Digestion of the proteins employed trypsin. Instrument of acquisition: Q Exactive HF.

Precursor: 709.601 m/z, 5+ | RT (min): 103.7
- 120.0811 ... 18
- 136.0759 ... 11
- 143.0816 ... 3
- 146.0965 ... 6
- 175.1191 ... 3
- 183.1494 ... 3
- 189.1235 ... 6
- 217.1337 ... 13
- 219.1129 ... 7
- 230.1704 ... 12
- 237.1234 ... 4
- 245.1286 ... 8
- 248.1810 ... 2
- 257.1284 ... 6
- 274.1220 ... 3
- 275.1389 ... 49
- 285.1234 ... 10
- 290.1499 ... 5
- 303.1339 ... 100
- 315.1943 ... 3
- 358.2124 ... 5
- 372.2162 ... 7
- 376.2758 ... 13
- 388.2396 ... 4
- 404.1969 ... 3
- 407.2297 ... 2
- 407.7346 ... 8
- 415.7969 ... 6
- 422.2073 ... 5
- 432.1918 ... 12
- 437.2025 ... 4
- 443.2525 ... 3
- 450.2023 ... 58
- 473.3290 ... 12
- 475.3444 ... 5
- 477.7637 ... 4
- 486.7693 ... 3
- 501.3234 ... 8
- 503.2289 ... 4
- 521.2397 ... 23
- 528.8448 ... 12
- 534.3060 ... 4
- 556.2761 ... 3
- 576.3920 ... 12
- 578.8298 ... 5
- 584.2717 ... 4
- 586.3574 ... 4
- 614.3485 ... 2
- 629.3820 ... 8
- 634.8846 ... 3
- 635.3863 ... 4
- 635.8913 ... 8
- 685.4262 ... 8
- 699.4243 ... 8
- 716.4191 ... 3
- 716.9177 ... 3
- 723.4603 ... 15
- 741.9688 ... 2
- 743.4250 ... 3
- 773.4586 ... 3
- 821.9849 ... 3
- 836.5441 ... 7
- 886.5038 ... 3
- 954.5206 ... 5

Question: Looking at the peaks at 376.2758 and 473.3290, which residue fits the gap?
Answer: A difference of 97.0532 is observed; it matches proline (P), residue mass 97.0528.

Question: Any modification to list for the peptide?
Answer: Yes, it bears a TMT 6/10/11-plex tag on the N-terminus, carbamidomethylation on C18, a TMT 6/10/11-plex tag on K23 and a TMT 6/10/11-plex tag on K27.

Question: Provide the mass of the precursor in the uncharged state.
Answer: With 1.00728 as the proton mass, (m/z − 1.00728) × 5 = 3542.969 Da.

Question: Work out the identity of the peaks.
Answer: y1 +K(tmt) (376.2758); y2 +P (473.3290); y4 +PE (699.4243); y5^2+ +K(tmt) (528.8448); y6^2+ +D (586.3574); y7^2+ +V (635.8913); y8^2+ +V (685.4262); y9^2+ +I (741.9688); y10^2+ +C(cam) (821.9849); y11^2+ +E (886.5038); b2 +(tmt)-SA (388.2396); b3 +L (501.3234); b4 +Q (629.3820); b5 +N (743.4250); b8-H2O (954.5206); tag ion (230.1704)

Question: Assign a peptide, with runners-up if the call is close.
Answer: (tmt)-SALQNAASIAAMVLTTEC(cam)IVVDK(tmt)PEPK(tmt), probability 0.99

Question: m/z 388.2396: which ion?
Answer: That peak, m/z 388.2396, is b2: the first 2 residues (SA), charge 1+.

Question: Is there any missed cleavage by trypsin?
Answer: No, none.